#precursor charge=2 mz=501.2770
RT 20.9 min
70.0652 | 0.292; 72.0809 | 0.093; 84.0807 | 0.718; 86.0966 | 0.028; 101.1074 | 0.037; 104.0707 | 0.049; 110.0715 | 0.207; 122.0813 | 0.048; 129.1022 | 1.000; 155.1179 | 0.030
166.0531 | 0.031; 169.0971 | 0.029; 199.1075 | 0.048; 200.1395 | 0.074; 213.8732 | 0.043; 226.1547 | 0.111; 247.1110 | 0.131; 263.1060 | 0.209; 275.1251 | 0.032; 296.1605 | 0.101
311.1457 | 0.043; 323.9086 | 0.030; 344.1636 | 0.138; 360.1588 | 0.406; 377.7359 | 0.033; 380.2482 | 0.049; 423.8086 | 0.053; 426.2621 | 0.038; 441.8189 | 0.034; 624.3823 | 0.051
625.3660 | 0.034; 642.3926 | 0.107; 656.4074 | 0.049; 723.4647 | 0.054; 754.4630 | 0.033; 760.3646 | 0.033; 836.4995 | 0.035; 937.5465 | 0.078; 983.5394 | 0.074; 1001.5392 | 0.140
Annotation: 70.0652 imm P, 84.0807 imm K-17, 86.0966 imm L/I, 101.1074 a(1), 166.0531 y(1), 199.1075 y(2)-64, 263.1060 y(2), 296.1605 y(3)-64, 360.1588 y(3), 624.3823 b(6)-18, 625.3660 b(6)-17, 642.3926 b(6), 760.3646 y(7), 836.4995 b(8), 1001.5392 p
Matches: {"KIKNGTPPM(+15.99)": 0.99}
Mods: oxidation on M9
Matched intensity: 47%
Bond coverage: 4 of 8
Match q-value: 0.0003
Organism: Homo sapiens

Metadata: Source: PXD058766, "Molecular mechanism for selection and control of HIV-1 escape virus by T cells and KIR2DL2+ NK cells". Organisms in this study: Homo sapiens and Human immunodeficiency virus 1. The sample: strain: CD4.221-C*12:02; material: B lymphoblastoid cells; treatment: HIV-1 NL4-3 PolV472A infection; genotype: virus Pol V472A mutant; time: 3 days post infection; extract: HLA class I peptides (W6/32 immunoprecipitation); fraction: even fraction pool. These peptides were analyzed without prior protease digestion. Run on Q Exactive HF.